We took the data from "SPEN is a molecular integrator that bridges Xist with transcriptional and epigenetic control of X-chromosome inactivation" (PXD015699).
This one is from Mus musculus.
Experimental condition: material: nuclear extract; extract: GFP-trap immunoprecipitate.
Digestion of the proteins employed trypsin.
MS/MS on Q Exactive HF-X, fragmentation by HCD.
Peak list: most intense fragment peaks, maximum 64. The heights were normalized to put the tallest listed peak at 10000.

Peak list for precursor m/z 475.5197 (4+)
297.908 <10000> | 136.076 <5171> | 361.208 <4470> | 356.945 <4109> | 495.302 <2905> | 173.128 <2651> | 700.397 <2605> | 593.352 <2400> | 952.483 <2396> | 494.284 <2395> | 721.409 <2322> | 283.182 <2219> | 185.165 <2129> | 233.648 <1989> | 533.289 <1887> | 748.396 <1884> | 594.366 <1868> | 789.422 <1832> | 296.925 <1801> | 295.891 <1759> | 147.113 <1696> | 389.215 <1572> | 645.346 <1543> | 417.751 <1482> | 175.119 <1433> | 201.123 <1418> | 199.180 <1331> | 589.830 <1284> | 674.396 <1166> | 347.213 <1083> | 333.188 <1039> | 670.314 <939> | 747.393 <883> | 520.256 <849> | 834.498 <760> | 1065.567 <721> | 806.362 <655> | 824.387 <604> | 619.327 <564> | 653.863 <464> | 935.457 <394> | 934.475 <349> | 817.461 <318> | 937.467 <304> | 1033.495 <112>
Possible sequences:
1. HRSIVQIIYDENRKK, tentative, 50%
2. HRSLVQIIYDENRKK, tentative, 50%
Measured neutral mass: 1898.050 Da
Labelled peaks (best match): Imm-Y = 136.08, b6++ = 361.21, int. SI-CO = 173.13, b5+ = 593.35, y7+ = 952.48, b4+ = 494.28, b6+ = 721.41, y8++ = 533.29, y6+ = 789.42, y1+ = 147.11, y10-NH3++ = 645.35, b7++ = 417.75, int. SI = 201.12, y9++ = 589.83, y5+ = 674.40, b7+ = 834.50, y8+ = 1065.57, y10++ = 653.86, y7-NH3+ = 935.46, y7-H2O+ = 934.48, b7-NH3+ = 817.46